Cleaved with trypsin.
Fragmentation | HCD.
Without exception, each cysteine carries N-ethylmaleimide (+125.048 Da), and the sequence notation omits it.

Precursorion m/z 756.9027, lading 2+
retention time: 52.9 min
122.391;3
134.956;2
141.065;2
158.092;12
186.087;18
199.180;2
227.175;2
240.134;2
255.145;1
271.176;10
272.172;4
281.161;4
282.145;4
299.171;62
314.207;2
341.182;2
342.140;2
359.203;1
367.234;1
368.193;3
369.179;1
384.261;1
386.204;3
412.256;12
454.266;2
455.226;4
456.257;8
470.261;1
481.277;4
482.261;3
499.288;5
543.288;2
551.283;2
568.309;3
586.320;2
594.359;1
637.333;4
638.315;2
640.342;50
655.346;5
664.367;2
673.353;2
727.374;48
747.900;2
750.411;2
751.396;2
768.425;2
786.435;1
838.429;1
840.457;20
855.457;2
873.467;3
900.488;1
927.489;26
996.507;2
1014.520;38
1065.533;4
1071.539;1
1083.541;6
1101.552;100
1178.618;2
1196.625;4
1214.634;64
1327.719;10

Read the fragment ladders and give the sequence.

Precursor (2+) at m/z 756.9027: neutral mass 1511.791 Da.

The y ions, taken from the C-terminus, build up from water plus a proton (19.018):
y2 272.172: +253.154 = a gap that may be P + R (this step gives no order)
y3 359.203: +87.031 = S
y4 456.257: +97.054 = P
y5 543.288: +87.031 = S
y6 640.342: +97.054 = P
y7 727.374: +87.032 = S
y8 840.457: +113.083 = L/I
y9 927.489: +87.032 = S
y10 1014.520: +87.031 = S
y11 1101.552: +87.032 = S
y12 1214.634: +113.082 = L/I
y13 1327.719: +113.085 = L/I
Final y -> MH+: 185.08 = a gap that may be A + N, or G + Q (this step gives no order)

From the N-terminus, the b series, with one proton (1.007) as its origin:
b2 186.087: +185.080 = a gap that may be A + N, or G + Q (this step gives no order)
b3 299.171: +113.084 = L/I
b4 412.256: +113.085 = L/I
b5 499.288: +87.032 = S
b6 586.320: +87.032 = S
b7 673.353: +87.033 = S
b8 786.435: +113.082 = L/I
b9 873.467: +87.032 = S

Sequence with mass gaps: [gap 185.080]LLSSSLSPSPS[gap 253.154]. I and L are not distinguished.

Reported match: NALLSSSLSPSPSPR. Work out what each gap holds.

NA weighs 185.080, for the gap of 185.080.
PR weighs 253.154, for the gap of 253.154.
The peptide's calculated mass is 1511.794 Da.

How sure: firm
Peak identities: 158.09 (a2) | 186.09 (b2) | 199.18 (LL-CO internal) | 227.18 (LL internal) | 255.15 (y2-NH3) | 271.18 (a3) | 272.17 (y2) | 281.16 (b3-H2O) | 282.15 (b3-NH3) | 299.17 (b3) | 314.21 (LLS internal) | 359.20 (y3) | 369.18 (SPSP internal) | 384.26 (a4) | 412.26 (b4) | 456.26 (y4) | 481.28 (b5-H2O) | 482.26 (b5-NH3) | 499.29 (b5) | 543.29 (y5) | 551.28 (y11²⁺) | 568.31 (b6-H2O) | 586.32 (b6) | 640.34 (y6) | 655.35 (b7-H2O) | 664.37 (y13²⁺) | 673.35 (b7) | 727.37 (y7) | 747.90 (prec-H2O²⁺) | 768.43 (b8-H2O) | 786.44 (b8) | 840.46 (y8) | 855.46 (b9-H2O) | 873.47 (b9) | 927.49 (y9) | 996.51 (y10-H2O) | 1014.52 (y10) | 1083.54 (y11-H2O) | 1101.55 (y11) | 1196.63 (y12-H2O) | 1214.63 (y12) | 1327.72 (y13)